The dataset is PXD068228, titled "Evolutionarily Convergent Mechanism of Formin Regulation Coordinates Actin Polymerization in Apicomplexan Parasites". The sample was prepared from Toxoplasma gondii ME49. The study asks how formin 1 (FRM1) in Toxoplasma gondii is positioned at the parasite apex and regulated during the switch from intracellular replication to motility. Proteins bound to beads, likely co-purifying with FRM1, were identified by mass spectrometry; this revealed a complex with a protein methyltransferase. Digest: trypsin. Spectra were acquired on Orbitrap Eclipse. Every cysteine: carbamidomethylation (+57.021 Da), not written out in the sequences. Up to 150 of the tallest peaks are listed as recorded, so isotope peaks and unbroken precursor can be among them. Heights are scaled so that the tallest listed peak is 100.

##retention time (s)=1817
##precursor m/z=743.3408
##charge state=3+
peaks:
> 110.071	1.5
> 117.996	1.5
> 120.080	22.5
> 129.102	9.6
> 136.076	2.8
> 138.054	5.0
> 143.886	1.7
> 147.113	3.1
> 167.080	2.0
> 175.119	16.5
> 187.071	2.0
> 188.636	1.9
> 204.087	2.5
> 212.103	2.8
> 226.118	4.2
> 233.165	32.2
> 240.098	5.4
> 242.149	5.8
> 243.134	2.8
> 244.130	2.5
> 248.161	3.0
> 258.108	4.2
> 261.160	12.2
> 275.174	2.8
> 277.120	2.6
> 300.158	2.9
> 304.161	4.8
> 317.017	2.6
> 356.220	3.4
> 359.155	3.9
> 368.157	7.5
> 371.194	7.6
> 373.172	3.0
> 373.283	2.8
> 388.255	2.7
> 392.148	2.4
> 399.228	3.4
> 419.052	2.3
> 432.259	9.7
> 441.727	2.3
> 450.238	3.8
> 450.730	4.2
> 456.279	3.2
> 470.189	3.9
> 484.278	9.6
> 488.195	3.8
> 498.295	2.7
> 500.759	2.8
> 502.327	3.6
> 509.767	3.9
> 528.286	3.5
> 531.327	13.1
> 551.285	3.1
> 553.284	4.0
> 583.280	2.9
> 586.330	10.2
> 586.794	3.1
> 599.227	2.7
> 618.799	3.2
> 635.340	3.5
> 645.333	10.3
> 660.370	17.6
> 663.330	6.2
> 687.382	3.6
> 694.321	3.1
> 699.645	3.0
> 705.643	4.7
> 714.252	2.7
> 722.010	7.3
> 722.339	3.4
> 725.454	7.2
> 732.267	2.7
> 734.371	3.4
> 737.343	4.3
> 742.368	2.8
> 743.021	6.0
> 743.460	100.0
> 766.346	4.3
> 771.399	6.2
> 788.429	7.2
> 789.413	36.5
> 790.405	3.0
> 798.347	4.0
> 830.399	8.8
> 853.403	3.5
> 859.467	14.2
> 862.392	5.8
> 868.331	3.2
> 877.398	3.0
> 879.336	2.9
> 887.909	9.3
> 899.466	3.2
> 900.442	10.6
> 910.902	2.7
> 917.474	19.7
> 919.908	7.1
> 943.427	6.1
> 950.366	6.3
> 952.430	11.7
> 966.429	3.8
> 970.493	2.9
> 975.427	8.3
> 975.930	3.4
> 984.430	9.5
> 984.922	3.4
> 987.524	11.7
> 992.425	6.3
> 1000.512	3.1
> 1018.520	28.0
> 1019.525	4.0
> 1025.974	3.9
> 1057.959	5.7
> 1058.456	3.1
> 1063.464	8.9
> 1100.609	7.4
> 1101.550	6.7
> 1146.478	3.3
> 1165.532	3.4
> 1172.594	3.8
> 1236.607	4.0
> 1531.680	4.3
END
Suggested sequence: LFEDKDEDAM[Oxidation]TQEEVKER
Assignment confidence: very strong
Alternative assignments: none
Molecular formula: C92H146N24O38S
Calculated mass: 2226.9951 Da
Share of listed intensity explained: 53%
Backbone bonds with an ion: 16 of 17
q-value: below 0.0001
Protein's organism: Toxoplasma gondii
Precursor neutral mass: 2227.001 Da
Residues whose order the peaks leave open: D6-E7
Annotation: 789.413 is y6+, 233.165 is a2+, 1018.520 is y8+, 120.080 is F immonium, 917.474 is y7+, 660.370 is y5+, 175.119 is y1+, 531.327 is y4+, 261.160 is b2+, 952.430 is y16-CH4SO++, 900.442 is y7-NH3+, 432.259 is y3+, 984.430 is y16++, 887.909 is y15-CH4SO++, 1063.464 is b9+, 830.399 is y14-CH4SO++, 975.427 is y16-H2O++, 722.010 is prec-CH4SO+++, 919.908 is y15++, 1101.550 is y9-CH4SO+, 992.425 is b8+, 771.399 is y6-H2O+, 862.392 is y14++, 1057.959 is y17++, 240.098 is internal QE-H2O, 304.161 is y2+, 705.643 is y17+++, 766.346 is y13-CH4SO++, 737.343 is prec-H2O+++, 450.730 is y7-NH3++, 258.108 is internal QE, 1236.607 is y10+, 798.347 is y13++, 1019.525 is y8+ isotope, 359.155 is internal DKD, 509.767 is y8++, 1172.594 is y10-CH4SO+, 450.238 is y7-H2O++, 488.195 is b8-NH3++, 722.339 is prec-CH4SO+++ isotope, 975.930 is y16-H2O++ isotope, 899.466 is y7-H2O+, 618.799 is y10++, 1058.456 is y17++ isotope, 551.285 is y9-CH4SO++, 1000.512 is y8-H2O+, 877.398 is b7+, 373.172 is internal EDK, 583.280 is y9++, 500.759 is y8-H2O++, 910.902 is y15-H2O++, 277.120 is internal FE, 244.130 is internal DK, 392.148 is internal FED, 187.071 is internal DA